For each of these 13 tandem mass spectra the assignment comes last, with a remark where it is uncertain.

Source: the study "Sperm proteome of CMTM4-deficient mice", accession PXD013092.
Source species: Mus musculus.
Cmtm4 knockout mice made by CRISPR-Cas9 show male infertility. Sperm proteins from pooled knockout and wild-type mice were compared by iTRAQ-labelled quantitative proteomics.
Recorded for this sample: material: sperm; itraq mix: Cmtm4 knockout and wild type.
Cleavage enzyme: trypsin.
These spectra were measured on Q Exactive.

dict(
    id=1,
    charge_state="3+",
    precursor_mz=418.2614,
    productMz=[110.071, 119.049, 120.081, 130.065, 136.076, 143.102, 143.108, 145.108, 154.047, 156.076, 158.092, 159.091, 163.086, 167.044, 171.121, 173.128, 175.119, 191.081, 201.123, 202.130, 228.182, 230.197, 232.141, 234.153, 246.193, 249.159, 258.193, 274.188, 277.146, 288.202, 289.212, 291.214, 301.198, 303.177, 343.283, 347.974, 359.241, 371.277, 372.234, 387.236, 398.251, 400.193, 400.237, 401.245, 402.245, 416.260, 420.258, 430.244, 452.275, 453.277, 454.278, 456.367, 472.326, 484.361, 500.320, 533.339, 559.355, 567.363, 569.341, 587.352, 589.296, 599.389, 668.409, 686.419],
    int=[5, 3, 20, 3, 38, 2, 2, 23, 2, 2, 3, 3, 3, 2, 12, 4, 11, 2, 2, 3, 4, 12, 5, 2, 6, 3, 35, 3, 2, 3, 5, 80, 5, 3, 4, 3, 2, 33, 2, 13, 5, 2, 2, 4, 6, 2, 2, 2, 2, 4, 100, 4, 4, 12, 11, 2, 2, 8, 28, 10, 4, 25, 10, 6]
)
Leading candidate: [iTRAQ4plex]-LELSVLYK[iTRAQ4plex], 80% or [iTRAQ4plex]-LIIN[Deamidated]SLYK[iTRAQ4plex], 10%
Different peptides fit this precursor.
Matched peaks under the best match: Y immonium = 136.076; intact tag = 145.108; internal LS-CO = 173.128; internal LS = 201.123; a1 = 230.197; b1 = 258.193; y1-NH3 = 274.188; y1 = 291.214; a2 = 359.241; b2 = 387.236; y2 = 454.278; a3 = 472.326; b3 = 500.320; a4 = 559.355; y3 = 567.363; b4-H2O = 569.341; b4 = 587.352; b5-H2O = 668.409; b5 = 686.419

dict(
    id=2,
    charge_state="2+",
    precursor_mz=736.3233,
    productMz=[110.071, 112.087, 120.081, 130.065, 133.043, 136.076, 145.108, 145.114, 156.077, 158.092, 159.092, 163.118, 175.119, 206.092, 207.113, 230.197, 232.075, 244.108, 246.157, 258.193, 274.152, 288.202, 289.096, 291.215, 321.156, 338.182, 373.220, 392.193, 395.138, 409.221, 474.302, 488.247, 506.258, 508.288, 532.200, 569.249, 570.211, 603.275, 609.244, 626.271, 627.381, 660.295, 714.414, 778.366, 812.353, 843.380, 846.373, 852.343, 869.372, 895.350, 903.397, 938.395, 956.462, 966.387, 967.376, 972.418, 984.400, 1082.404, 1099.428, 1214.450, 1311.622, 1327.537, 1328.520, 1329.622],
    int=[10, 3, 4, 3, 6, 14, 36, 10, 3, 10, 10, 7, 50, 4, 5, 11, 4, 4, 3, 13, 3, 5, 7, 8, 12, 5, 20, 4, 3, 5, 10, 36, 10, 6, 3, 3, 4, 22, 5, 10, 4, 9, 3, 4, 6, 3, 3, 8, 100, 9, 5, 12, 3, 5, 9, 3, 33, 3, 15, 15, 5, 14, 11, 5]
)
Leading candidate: [iTRAQ4plex]-IDDN[Deamidated]GWGC[Carbamidomethyl]AYR, 99%
Matched peaks: R-NH3 immonium = 112.087; C(cam) immonium = 133.043; Y immonium = 136.076; intact tag = 145.108; y1-NH3 = 158.092; W immonium = 159.092; y1 = 175.119; a1 = 230.197; internal C[Carbamidomethyl]A = 232.075; internal GW = 244.108; b1 = 258.193; internal GC[Carbamidomethyl]A = 289.096; y2-NH3 = 321.156; y2 = 338.182; b2 = 373.220; y3-NH3 = 392.193; internal C[Carbamidomethyl]AY = 395.138; y3 = 409.221; b3 = 488.247; y4 = 569.249; b4 = 603.275; y5-NH3 = 609.244; y5 = 626.271; b5 = 660.295; y6 = 812.353; b6 = 846.373; y7-NH3 = 852.343; y7 = 869.372; b7 = 903.397; y8-NH3 = 967.376; y8 = 984.400; y9-NH3 = 1082.404; y9 = 1099.428; y10 = 1214.450

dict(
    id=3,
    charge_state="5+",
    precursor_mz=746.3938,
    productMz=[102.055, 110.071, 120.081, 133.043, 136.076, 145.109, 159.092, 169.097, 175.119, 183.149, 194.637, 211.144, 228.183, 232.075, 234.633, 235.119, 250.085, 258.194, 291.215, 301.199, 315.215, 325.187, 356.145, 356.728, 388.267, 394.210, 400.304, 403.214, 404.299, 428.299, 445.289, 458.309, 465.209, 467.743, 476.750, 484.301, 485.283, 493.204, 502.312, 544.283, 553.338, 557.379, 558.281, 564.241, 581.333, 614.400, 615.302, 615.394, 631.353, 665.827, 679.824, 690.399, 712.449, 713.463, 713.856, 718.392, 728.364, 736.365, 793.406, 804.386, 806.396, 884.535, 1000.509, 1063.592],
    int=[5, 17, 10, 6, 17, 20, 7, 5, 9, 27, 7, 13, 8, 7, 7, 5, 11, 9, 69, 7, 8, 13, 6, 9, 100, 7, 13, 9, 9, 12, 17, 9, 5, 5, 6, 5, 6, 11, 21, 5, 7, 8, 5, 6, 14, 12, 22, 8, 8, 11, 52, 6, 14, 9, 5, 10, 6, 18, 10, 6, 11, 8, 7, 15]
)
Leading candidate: [iTRAQ4plex]-IWHHSFYNELRVAPEEHPTLLTEAPLNPK[iTRAQ4plex] via the M+1 peak, 90%
Matched peaks: E immonium = 102.055; H immonium = 110.071; F immonium = 120.081; Y immonium = 136.076; intact tag = 145.109; W immonium = 159.092; internal AP = 169.097; internal PL-CO = 183.149; y2++ = 194.637; internal PL = 211.144; internal HP = 235.119; b1 = 258.194; y1 = 291.215; internal PLN = 325.187; internal PEE = 356.145; y5++ = 356.728; y2 = 388.267; b5-H2O++ = 394.210; b5++ = 403.214; internal EHPT = 465.209; b6-H2O++ = 467.743; b6++ = 476.750; y3-H2O = 484.301; y3-NH3 = 485.283; internal PEEH = 493.204; y3 = 502.312; a3 = 553.338; b7++ = 558.281; b3 = 581.333; b8++ = 615.302; y4 = 615.394; b9++ = 679.824; a4 = 690.399; y5 = 712.449; b4 = 718.392; b10++ = 736.365

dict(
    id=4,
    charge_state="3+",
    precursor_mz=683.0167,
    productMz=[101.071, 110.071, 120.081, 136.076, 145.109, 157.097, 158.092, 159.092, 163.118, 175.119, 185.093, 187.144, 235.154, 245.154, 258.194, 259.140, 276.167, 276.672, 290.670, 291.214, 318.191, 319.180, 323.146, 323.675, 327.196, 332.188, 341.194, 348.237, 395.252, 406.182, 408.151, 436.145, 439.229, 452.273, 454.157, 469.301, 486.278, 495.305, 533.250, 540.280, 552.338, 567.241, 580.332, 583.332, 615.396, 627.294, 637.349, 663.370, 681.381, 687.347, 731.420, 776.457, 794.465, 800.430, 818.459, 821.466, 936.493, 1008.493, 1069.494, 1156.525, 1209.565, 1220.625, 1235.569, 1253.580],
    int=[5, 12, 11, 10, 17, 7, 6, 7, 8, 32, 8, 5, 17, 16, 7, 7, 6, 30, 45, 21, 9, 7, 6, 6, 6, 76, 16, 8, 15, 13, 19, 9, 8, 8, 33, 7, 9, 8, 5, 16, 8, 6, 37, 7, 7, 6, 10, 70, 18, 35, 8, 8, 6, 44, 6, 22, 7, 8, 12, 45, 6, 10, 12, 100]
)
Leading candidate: [iTRAQ4plex]-IHGQTIPSD[Dehydrated]GDIFTYTR, 40% or [iTRAQ4plex]-IHGQTIPSDGD[Dehydrated]IFTYTR, 40% or [iTRAQ4plex]-IHGQTIPS[Dehydrated]DGDIFTYTR, 5%
Positional isomers that this scan does not fully resolve.
Matched peaks under the best match: Q immonium = 101.071; H immonium = 110.071; F immonium = 120.081; Y immonium = 136.076; intact tag = 145.109; internal PS-CO = 157.097; y1-NH3 = 158.092; y1 = 175.119; internal PS = 185.093; b1 = 258.194; y2-NH3 = 259.140; y2 = 276.167; b4++ = 290.670; internal HGQ = 323.146; b5-H2O++ = 332.188; b5++ = 341.194; b2 = 395.252; y3 = 439.229; b3 = 452.273; internal PSD[Dehydrated]GD = 454.157; y4 = 540.280; a4 = 552.338; internal PSD[Dehydrated]GDI = 567.241; b4 = 580.332; y11++ = 627.294; b5-H2O = 663.370; b5 = 681.381; y5 = 687.347; b6-H2O = 776.457; b6 = 794.465; y6 = 800.430; y9 = 1069.494; y10 = 1156.525; y11-H2O = 1235.569; y11 = 1253.580

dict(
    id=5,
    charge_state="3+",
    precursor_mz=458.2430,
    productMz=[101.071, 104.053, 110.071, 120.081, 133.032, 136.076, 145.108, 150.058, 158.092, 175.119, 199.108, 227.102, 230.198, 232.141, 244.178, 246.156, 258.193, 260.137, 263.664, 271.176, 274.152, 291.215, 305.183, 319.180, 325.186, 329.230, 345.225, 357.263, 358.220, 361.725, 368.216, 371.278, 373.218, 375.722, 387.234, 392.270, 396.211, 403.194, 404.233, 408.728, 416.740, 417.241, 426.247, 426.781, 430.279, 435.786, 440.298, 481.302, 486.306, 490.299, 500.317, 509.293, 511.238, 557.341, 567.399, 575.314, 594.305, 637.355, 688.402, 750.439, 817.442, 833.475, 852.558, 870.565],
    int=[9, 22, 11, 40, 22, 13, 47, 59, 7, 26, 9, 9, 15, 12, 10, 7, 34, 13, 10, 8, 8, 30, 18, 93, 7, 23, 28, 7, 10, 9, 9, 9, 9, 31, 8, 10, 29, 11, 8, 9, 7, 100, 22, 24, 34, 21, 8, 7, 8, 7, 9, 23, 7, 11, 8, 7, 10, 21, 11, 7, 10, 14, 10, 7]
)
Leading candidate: [iTRAQ4plex]-GGHLQLTMLGAM, 98%
Matched peaks: Q immonium = 101.071; M immonium = 104.053; H immonium = 110.071; intact tag = 145.108; y1 = 150.058; b5++ = 319.180; a3 = 368.216; b6++ = 375.722; b3 = 396.211; b7-H2O++ = 417.241; b7++ = 426.247; a4 = 481.302; b4 = 509.293; b5 = 637.355; b6 = 750.439; b7-H2O = 833.475

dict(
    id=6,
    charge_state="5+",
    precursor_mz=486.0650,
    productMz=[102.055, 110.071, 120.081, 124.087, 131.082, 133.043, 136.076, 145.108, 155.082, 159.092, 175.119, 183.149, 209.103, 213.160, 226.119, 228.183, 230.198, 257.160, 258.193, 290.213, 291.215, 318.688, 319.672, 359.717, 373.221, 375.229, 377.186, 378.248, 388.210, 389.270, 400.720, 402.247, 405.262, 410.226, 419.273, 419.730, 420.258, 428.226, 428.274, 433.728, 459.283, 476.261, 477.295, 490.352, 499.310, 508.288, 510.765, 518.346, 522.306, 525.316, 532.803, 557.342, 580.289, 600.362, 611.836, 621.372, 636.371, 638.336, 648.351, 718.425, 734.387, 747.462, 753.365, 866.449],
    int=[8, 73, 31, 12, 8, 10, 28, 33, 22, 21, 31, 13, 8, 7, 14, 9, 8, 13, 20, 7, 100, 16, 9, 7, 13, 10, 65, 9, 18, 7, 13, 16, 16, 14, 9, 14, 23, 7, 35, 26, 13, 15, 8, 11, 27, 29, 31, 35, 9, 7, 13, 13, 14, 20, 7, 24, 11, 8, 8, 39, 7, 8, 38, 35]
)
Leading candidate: [iTRAQ4plex]-AGHLDDLPGALSALSDLHAHK[iTRAQ4plex], 99%
Matched peaks: H immonium = 110.071; intact tag = 145.108; internal PG = 155.082; internal HA = 209.103; internal PGA = 226.119; y1 = 291.215; y4++ = 318.688; b5++ = 319.672; y5++ = 375.229; b6++ = 377.186; b3 = 410.226; y2 = 428.274; b7++ = 433.728; y7++ = 476.261; y3 = 499.310; b9++ = 510.765; y8++ = 532.803; y10++ = 611.836; y4 = 636.371; b5 = 638.336; b6 = 753.365; b7 = 866.449

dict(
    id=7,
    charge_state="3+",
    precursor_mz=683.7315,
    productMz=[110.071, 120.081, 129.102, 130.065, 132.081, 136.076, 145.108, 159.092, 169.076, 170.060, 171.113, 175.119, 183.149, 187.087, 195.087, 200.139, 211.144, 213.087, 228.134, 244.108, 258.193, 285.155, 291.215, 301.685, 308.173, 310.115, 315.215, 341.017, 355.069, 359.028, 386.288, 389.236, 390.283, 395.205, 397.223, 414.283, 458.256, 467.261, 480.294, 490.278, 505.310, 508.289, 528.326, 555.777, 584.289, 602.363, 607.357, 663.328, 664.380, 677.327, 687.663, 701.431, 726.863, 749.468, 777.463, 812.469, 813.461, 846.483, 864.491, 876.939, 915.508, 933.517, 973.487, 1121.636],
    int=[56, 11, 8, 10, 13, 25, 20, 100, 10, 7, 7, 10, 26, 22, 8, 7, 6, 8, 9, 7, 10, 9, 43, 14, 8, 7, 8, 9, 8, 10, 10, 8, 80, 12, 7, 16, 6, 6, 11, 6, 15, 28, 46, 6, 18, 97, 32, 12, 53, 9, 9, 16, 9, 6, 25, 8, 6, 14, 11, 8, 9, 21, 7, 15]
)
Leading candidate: [iTRAQ4plex]-YSIVGLSSLGVQVPDVK[iTRAQ4plex], 99%
Matched peaks: Y immonium = 136.076; intact tag = 145.108; internal GL = 171.113; internal VQ-CO = 200.139; internal PD = 213.087; internal VQ = 228.134; internal GVQ = 285.155; y1 = 291.215; y4++ = 301.685; b1 = 308.173; y2 = 390.283; b2 = 395.205; a3 = 480.294; b3-H2O = 490.278; y3 = 505.310; b3 = 508.289; y4 = 602.363; b4 = 607.357; b5 = 664.380; y5 = 701.431; a6 = 749.468; b6 = 777.463; y6-NH3 = 812.469; b7-H2O = 846.483; b7 = 864.491; b8-H2O = 933.517; b10 = 1121.636

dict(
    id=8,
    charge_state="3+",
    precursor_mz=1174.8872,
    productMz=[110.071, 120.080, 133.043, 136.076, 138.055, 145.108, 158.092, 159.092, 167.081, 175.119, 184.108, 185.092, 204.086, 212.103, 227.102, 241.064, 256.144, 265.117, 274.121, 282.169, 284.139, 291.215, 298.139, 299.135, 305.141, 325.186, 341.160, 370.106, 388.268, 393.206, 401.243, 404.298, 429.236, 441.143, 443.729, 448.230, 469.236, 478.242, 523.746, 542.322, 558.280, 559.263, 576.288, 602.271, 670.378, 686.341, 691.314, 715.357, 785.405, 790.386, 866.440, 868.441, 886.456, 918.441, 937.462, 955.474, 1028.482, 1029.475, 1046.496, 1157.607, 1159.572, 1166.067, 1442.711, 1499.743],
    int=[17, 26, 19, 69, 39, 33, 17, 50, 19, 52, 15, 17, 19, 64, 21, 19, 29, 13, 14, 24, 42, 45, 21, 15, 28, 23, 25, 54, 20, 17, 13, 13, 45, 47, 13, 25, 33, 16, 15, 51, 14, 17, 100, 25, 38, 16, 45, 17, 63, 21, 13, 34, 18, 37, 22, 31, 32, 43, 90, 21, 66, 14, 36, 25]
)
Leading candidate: [iTRAQ4plex]-HFIQDTC[Carbamidomethyl]LYEC[Carbamidomethyl]SPNLGPWIQQVDQSWR via the M+1 peak, 95%
Matched peaks: H immonium = 110.071; F immonium = 120.080; C(cam) immonium = 133.043; Y immonium = 136.076; intact tag = 145.108; y1-NH3 = 158.092; W immonium = 159.092; internal SP-H2O = 167.081; y1 = 175.119; internal PN-CO = 184.108; internal SP = 185.092; internal PN = 212.103; internal PW-CO = 256.144; internal C[Carbamidomethyl]L = 274.121; b1 = 282.169; internal PW = 284.139; internal SPN = 299.135; internal PNL = 325.186; internal GPW = 341.160; b5++ = 393.206; a2 = 401.243; b2 = 429.236; b6++ = 443.729; y3 = 448.230; b7++ = 523.746; b3 = 542.322; y4-H2O = 558.280; y4-NH3 = 559.263; y4 = 576.288; b4 = 670.378; y5 = 691.314; b5 = 785.405; y6 = 790.386; b6-H2O = 868.441; b6 = 886.456; y7 = 918.441; b7-H2O = 1028.482; b7 = 1046.496; b8 = 1159.572; y11 = 1442.711; y12 = 1499.743

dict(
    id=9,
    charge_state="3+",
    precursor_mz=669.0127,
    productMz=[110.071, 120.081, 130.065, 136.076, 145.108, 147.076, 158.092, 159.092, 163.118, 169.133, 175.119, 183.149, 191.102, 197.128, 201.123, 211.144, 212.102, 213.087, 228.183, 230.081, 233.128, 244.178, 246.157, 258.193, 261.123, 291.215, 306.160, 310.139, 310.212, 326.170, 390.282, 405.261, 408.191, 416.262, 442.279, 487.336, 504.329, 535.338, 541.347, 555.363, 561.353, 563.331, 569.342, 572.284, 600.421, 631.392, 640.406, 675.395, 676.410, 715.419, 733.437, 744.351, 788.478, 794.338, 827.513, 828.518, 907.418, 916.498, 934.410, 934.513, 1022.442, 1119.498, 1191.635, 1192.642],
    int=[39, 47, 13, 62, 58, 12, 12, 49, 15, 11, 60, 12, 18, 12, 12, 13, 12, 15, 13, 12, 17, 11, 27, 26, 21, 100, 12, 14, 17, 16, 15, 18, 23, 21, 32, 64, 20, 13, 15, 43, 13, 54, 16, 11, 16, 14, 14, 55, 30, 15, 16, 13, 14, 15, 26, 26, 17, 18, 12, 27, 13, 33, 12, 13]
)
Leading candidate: [iTRAQ4plex]-LFVGNLPPDITEEEMR via the M+1 peak, 99%
Matched peaks: F immonium = 120.081; intact tag = 145.108; y1-NH3 = 158.092; y1 = 175.119; b1 = 258.193; y2 = 306.160; internal PPD = 310.139; internal PDI = 326.170; b2 = 405.261; b3 = 504.329; b4 = 561.353; b5 = 675.395; b6 = 788.478; y6 = 794.338; y7 = 907.418; y8 = 1022.442; y9 = 1119.498

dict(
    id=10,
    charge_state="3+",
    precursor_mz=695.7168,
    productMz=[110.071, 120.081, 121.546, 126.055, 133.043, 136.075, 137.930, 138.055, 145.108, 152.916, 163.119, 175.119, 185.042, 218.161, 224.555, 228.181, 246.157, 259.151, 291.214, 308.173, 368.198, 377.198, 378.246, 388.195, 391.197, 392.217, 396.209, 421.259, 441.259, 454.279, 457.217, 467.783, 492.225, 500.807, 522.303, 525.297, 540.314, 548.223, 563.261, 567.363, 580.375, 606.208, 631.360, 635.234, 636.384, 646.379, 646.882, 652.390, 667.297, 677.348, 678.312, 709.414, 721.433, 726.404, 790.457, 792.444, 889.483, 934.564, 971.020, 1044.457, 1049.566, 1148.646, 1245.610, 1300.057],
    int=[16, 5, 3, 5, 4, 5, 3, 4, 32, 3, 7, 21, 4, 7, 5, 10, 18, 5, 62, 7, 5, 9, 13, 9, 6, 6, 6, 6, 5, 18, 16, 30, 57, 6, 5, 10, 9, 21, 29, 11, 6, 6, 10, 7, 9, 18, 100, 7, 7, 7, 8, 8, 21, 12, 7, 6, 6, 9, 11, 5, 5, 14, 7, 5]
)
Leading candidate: [iTRAQ4plex]-YK[iTRAQ4plex]ETPEN[Deamidated]GRPGIYK[iTRAQ4plex], 90%
Matched peaks: Y immonium = 136.075; intact tag = 145.108; y1 = 291.214; b1 = 308.173; y2 = 454.279; y7++ = 467.783; y8++ = 525.297; y3 = 567.363; b2 = 580.375; b3 = 709.414; y5 = 721.433; b4-H2O = 792.444; y13++ = 889.483; y7 = 934.564

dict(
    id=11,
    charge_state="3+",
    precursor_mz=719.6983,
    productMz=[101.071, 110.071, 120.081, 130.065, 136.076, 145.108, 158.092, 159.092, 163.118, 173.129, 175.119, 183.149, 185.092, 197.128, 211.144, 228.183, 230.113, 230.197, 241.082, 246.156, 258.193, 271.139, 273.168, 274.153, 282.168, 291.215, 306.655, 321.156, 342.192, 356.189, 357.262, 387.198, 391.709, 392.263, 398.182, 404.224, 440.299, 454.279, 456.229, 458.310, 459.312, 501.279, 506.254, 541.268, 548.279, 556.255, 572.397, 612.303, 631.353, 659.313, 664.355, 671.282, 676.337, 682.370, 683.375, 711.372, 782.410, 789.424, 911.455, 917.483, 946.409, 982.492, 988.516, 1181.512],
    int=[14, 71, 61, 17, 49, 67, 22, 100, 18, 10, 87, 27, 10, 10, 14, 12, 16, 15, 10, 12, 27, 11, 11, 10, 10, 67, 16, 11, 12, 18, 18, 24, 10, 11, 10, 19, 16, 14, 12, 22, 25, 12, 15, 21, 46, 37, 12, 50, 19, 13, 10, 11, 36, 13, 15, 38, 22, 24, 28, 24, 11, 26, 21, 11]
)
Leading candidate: [iTRAQ4plex]-HMQAVAEAWAQLQGSSAAR via the M+1 peak, 99%
Matched peaks: Q immonium = 101.071; H immonium = 110.071; intact tag = 145.108; y1-NH3 = 158.092; W immonium = 159.092; y1 = 175.119; internal SAA = 230.113; y2 = 246.156; b3++ = 271.139; b1 = 282.168; b4++ = 306.655; b5++ = 356.189; y4-NH3 = 387.198; b6++ = 391.709; y4 = 404.224; b7++ = 456.229; b3 = 541.268; y6 = 548.279; b4 = 612.303; y7-NH3 = 659.313; y7 = 676.337; a5 = 683.375; b5 = 711.372; b6 = 782.410; y8 = 789.424; b7 = 911.455; y9 = 917.483; b8 = 982.492; y10 = 988.516

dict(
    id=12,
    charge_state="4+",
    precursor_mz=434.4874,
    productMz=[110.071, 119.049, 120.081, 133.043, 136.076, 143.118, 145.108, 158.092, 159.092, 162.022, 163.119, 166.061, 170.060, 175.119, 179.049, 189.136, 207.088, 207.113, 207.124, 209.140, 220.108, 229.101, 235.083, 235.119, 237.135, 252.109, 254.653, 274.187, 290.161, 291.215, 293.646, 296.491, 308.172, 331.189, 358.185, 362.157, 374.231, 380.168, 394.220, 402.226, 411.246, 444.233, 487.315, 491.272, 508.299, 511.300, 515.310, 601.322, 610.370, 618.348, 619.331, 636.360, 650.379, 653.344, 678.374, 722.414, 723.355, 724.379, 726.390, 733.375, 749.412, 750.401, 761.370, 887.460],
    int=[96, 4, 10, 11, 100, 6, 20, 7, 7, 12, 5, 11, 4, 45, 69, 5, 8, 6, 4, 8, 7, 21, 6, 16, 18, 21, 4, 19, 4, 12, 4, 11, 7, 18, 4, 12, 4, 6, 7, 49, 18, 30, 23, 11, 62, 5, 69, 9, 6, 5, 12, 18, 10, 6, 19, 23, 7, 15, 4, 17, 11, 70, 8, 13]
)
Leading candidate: [iTRAQ4plex]-WALYAVHNQPHVR, 99%
Matched peaks: H immonium = 110.071; Y immonium = 136.076; intact tag = 145.108; y1-NH3 = 158.092; W immonium = 159.092; y1 = 175.119; internal PH-CO = 207.124; internal VH-CO = 209.140; internal PH = 235.119; internal VH = 237.135; internal HN = 252.109; y4++ = 254.653; y2 = 274.187; y7+++ = 296.491; internal AVH = 308.172; b1 = 331.189; a2 = 374.231; internal HNQ = 380.168; y3-NH3 = 394.220; b2 = 402.226; y3 = 411.246; y7++ = 444.233; a3 = 487.315; y4-NH3 = 491.272; y4 = 508.299; b3 = 515.310; y5-NH3 = 619.331; y5 = 636.360; a4 = 650.379; b4 = 678.374; y6-NH3 = 733.375; b5 = 749.412; y6 = 750.401; y7 = 887.460

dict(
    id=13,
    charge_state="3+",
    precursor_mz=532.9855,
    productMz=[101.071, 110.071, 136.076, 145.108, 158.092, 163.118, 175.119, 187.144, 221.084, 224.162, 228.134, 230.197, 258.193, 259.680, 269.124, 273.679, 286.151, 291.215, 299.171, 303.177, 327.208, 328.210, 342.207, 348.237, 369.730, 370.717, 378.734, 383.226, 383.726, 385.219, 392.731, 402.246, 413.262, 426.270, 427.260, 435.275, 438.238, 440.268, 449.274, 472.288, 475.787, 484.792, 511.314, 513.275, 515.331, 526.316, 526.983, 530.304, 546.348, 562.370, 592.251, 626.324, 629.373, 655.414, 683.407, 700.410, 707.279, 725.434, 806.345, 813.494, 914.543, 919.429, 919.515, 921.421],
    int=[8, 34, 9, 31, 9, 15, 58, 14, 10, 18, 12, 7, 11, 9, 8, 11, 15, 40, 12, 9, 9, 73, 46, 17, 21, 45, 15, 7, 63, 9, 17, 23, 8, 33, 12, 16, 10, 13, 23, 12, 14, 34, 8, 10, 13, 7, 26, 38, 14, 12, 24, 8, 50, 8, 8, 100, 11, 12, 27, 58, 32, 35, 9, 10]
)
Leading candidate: [iTRAQ4plex]-K[iTRAQ4plex]EHTLAVQVQR, 99%
Matched peaks: Q immonium = 101.071; H immonium = 110.071; intact tag = 145.108; y1-NH3 = 158.092; y1 = 175.119; internal VQ = 228.134; b2++ = 273.679; y2-NH3 = 286.151; internal AVQ = 299.171; y2 = 303.177; b3++ = 342.207; b4-H2O++ = 383.726; y3-NH3 = 385.219; b4++ = 392.731; y3 = 402.246; b5-H2O++ = 440.268; b5++ = 449.274; b6-H2O++ = 475.787; b6++ = 484.792; y4-NH3 = 513.275; precursor-H2O+++ = 526.983; y4 = 530.304; b2 = 546.348; y5 = 629.373; a3 = 655.414; b3 = 683.407; y6 = 700.410; y7 = 813.494; y8 = 914.543